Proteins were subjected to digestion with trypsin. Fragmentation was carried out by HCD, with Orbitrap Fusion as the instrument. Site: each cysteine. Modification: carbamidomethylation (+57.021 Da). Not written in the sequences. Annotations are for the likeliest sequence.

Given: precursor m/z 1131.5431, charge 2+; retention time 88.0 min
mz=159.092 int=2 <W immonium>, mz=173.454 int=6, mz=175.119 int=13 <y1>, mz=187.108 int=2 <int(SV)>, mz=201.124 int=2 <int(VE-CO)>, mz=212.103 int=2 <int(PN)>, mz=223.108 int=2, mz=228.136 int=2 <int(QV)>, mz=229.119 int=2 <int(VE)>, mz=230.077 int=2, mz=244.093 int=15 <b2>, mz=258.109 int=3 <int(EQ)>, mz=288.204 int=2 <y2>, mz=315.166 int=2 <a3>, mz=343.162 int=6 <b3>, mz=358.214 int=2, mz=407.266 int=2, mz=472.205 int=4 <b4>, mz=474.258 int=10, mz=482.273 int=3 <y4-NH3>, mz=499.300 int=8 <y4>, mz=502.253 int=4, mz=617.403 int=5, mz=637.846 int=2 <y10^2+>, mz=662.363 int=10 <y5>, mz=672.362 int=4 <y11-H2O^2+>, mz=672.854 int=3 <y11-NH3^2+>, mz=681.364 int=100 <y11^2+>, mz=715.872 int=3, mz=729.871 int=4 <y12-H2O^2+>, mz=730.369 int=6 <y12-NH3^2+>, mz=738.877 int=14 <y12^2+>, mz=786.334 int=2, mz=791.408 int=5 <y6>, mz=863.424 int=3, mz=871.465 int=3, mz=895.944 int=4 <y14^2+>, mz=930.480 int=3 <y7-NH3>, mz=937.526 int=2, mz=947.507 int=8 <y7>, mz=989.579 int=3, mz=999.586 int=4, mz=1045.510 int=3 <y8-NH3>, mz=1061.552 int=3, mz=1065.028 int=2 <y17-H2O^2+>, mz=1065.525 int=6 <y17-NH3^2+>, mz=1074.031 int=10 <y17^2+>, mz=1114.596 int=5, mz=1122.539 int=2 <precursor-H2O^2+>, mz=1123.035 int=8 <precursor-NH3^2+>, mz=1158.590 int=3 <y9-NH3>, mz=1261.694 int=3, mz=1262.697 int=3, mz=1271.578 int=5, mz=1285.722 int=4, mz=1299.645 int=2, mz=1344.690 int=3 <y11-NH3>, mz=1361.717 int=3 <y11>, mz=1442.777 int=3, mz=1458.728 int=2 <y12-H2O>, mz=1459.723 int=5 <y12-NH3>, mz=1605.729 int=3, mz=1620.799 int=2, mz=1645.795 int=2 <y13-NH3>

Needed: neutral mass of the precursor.
From (m/z − 1.00728) × 2 we get 2261.072 Da.

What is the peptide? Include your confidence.
DQVEQWN(deam)SVLDREYPNLR
Match confidence: 0.99
Alternatives: nothing close

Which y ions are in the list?
y1, y2, y4, y5, y6, y7, y10, y11, y12, y14 and y17.

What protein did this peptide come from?
Peptidyl-prolyl cis-trans isomerase (HMPREF0397_1674, D5REN9), residues 197 to 214.

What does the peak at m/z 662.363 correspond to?
m/z 662.363 is y5: the last 5 residues (YPNLR), charge 1+.

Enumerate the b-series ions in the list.
b2, b3 and b4.